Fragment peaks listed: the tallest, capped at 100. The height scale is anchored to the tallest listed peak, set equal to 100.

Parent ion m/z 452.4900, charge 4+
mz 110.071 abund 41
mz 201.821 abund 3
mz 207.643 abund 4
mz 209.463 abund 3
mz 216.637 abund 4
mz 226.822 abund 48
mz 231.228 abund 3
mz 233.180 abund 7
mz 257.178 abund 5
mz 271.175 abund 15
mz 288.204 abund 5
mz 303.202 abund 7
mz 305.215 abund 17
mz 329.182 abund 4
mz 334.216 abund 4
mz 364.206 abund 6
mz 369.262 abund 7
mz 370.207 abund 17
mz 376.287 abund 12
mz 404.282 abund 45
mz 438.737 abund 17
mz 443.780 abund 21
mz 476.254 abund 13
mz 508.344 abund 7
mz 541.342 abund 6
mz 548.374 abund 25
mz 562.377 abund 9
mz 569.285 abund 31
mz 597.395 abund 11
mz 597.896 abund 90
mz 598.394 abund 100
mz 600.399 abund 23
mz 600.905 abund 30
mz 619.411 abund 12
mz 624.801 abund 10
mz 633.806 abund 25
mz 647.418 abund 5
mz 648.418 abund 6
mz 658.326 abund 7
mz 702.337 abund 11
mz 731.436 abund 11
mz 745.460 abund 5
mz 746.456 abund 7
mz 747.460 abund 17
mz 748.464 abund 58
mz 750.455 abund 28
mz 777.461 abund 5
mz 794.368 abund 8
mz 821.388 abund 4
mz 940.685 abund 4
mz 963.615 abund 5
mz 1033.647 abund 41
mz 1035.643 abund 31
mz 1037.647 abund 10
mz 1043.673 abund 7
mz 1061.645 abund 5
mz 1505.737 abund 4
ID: (+304.21)-VHEGELYNETRR
P(correct): 0.99
Formula: C71[13C]7H124N22[15N]2O25
Error: -2.0 ppm
Cleavages seen: 6 of 11
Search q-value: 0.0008
Protein: Outer membrane protein assembly factor BamA (Bd1493, Q6MMX9)
Position in protein: 397-408
Species: Bdellovibrio bacteriovorus
Measured neutral mass: 1805.931 Da
Residues the ladder does not order: L6-E9, T10-R12
Peak assignments:
immonium H: 110.07
y3++: 216.64
b2++: 271.18
intact tag: 305.22
b4++: 364.21
a1: 376.29
b1: 404.28
y7++: 476.25
b2: 541.34
y9++: 569.29
y10-H2O++: 624.80
y10++: 633.81
y5-NH3: 658.33
y11++: 702.34
y6-NH3: 821.39

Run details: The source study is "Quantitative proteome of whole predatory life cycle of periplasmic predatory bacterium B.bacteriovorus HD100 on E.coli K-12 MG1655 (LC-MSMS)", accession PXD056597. The specimen is from Bdellovibrio bacteriovorus HD100. Experimental condition: strain: HD100 and K-12 MG1655; material: cell pellet; genotype: wild type; medium: Ca/HEPES buffer. Protein cleavage by trypsin. Instrument of acquisition: Orbitrap Fusion Lumos.